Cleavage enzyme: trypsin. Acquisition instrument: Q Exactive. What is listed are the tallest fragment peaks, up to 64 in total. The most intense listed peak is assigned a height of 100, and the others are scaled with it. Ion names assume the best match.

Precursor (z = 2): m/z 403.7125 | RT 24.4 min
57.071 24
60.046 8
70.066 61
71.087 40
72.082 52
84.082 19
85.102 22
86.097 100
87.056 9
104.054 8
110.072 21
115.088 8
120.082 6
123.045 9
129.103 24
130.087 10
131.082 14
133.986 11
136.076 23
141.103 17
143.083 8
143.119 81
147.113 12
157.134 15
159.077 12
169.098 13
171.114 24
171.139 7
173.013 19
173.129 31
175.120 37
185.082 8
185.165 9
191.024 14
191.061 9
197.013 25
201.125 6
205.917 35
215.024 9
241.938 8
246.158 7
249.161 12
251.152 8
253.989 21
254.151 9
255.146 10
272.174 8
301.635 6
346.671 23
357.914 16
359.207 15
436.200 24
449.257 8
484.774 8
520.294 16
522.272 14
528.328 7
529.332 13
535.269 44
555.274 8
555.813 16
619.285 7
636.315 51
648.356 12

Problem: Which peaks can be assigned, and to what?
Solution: y1 175.120 | y2 272.174 | y3 359.207 | y4 522.272 | y5 636.315 | b2 171.114 | y2-NH3 255.146 | y5-NH3 619.285 | a2 143.119 | imm S 60.046 | imm P 70.066 | imm V 72.082 | imm N 87.056 | imm Y 136.076

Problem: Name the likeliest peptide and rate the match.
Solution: AVNYSPR - 0.98